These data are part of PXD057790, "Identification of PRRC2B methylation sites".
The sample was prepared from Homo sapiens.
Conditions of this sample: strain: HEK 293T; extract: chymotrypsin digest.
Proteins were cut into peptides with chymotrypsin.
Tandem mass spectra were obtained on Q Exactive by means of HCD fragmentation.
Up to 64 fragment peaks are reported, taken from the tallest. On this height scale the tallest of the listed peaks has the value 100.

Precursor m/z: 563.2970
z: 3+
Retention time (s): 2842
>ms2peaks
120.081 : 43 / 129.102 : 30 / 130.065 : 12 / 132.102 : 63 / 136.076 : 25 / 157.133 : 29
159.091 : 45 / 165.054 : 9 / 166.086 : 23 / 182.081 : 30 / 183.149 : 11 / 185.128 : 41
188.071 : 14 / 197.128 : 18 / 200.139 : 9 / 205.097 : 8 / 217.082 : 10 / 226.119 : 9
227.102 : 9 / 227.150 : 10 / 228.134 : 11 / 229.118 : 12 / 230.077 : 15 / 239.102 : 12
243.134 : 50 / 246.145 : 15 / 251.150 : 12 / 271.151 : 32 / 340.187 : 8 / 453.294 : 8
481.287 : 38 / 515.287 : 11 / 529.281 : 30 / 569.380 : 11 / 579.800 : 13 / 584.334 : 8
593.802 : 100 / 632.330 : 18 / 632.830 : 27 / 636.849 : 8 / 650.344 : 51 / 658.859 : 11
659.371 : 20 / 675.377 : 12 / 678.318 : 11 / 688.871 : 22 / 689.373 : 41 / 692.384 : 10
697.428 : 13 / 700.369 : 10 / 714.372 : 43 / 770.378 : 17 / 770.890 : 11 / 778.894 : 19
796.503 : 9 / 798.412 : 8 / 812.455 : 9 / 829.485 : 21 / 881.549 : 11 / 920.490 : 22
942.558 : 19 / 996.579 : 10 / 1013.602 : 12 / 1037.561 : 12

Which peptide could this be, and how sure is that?
RNPLPNIDHELQEL, 99%

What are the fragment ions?
y1 132.102, y2-H2O 243.134, b2 271.151, a4 453.294, b4 481.287, b9^2+ 529.281, b10^2+ 593.802, b11^2+ 650.344, b6 692.384, y12-H2O^2+ 700.369, b12^2+ 714.372, b13-NH3^2+ 770.378, b13^2+ 778.894, b8 920.490

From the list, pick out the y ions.
y1.

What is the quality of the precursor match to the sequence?
Since the calculated m/z is 563.2969, the error works out to +0.1 ppm.

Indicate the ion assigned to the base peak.
m/z 593.802 is assigned as b10^2+, that is, the first 10 residues (RNPLPNIDHE), charge 2+.

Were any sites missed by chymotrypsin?
Count: 1. Location: after L11.